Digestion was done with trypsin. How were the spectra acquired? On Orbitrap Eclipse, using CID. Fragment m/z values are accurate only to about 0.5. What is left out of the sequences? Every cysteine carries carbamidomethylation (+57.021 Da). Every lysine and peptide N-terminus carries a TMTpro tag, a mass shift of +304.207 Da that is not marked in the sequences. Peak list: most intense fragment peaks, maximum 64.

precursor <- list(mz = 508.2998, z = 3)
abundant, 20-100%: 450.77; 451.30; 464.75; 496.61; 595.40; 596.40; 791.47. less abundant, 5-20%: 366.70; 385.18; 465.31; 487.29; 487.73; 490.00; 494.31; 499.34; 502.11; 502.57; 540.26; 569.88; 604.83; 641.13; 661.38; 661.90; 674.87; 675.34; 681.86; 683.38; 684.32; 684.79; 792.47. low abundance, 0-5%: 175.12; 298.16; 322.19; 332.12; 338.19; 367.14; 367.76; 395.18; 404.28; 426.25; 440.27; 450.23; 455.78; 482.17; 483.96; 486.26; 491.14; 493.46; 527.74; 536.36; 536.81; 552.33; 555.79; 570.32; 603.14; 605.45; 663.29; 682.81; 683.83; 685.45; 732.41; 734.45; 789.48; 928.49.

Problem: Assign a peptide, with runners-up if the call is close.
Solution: VVCAGHPLPLR
Est. probability: 99%

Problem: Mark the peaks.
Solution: 175.12 y(1); 298.16 y(5)^2; 366.70 y(6)^2; 385.18 y(3); 404.28 b(1); 464.75 b(6)^2; 569.88 b(8)^2; 595.40 y(5); 596.40 y(5) iso1; 663.29 b(3); 674.87 b(10)^2; 732.41 y(6); 734.45 b(4); 789.48 y(7); 791.47 b(5); 792.47 b(5) iso1; 928.49 b(6)

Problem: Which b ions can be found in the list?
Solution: b1, b3, b4, b5, b6, b8 and b10.